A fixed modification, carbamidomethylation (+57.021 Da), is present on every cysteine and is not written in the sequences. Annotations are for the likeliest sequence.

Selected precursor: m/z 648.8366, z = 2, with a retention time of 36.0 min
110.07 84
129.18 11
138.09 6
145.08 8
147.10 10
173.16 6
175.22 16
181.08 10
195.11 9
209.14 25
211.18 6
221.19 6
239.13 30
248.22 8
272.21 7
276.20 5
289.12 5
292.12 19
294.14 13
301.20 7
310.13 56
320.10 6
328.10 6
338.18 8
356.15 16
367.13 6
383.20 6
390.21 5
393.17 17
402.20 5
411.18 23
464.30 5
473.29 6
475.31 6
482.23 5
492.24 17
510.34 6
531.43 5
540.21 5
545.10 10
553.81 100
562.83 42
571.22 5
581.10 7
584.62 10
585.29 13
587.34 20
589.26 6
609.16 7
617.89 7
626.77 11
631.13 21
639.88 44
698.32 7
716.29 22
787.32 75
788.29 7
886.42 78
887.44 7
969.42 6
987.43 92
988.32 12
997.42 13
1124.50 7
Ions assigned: 175.22 = y1 +R, 289.12 = y2 +N, 402.20 = y3 +L, 473.29 = y4 +A, 587.34 = y5 +N, 716.29 = y6 +E, 787.32 = y7 +A, 886.42 = y8 +V, 987.43 = y9 +T, 1124.50 = y10 +H, 562.83 = y10^2, 173.16 = b2 +TA, 310.13 = b3 +H, 411.18 = b4 +T, 510.34 = b5 +V, 698.32 = y6-H2O, 969.42 = y9-H2O, 553.81 = y10-H2O^2, 589.26 = y11-H2O^2, 292.12 = b3-H2O, 393.17 = b4-H2O, 492.24 = b5-H2O, 145.08 = a2, 383.20 = a4, 482.23 = a5, 639.88 = parent-H2O^2, 110.07 = imm H, 788.29 = y7 13C, 887.44 = y8 13C, 988.32 = y9 13C
ID: TAHTVAENALNR
Posterior probability: 99%
Monoisotopic mass: 1295.6582 Da; Precursor error: +0.3 ppm; Explained intensity: 71%; Bond coverage: 10 of 11; Protein: Uncharacterized protein (SPN3US_0115, G5DEK8); Location: 21-32; Protein's organism: Salmonella phage; Observed mass: 1295.659 Da; Order taken from the database: T1-A2

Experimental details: The sample derives from Salmonella phage SPN3US. Conditions of this sample: material: cells; medium: M9CA medium with glucose. Digestion protease: trypsin. MS/MS acquired on Orbitrap Fusion Lumos. Expect fragment mass errors of up to 0.5 m/z.